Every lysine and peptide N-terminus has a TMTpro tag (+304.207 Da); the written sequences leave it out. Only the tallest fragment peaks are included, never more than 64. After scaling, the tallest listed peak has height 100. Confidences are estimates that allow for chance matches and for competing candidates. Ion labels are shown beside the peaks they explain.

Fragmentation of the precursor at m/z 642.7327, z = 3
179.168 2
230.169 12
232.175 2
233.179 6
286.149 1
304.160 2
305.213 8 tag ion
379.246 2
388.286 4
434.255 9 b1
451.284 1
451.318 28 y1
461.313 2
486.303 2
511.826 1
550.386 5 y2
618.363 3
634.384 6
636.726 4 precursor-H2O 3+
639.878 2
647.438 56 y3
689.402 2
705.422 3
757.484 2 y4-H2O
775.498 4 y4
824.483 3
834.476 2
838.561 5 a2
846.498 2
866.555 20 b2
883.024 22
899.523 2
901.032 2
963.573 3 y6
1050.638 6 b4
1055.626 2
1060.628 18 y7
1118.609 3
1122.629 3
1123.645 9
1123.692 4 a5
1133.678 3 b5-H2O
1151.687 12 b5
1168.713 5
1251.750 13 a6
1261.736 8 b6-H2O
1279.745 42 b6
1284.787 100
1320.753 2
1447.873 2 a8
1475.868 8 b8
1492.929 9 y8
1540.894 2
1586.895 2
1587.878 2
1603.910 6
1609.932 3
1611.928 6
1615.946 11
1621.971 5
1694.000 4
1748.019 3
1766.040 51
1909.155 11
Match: EKPSTQPVK [0.99]
Modified residues: only the fixed ones
Molecular formula: C68[13C]21H151N15[15N]6O24
Theoretical neutral mass: 1925.1767 Da
Share of listed intensity explained: 46%
Protein match: Dystrophin (Dmd, P11531)
Order not fixed by the main ion series: none

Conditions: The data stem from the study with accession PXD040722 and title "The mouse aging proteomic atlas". Sample source (organism): Mus musculus. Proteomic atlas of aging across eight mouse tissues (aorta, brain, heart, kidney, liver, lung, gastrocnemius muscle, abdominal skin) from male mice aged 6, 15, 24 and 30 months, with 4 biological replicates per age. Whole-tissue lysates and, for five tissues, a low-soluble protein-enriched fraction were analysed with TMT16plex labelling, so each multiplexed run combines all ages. The sample: strain: C57BL/6J; genotype: wild type; mixed in run: ages 6, 15, 24 and 30 months. The protease here was trypsin. Analysis was carried out on Orbitrap Fusion Lumos.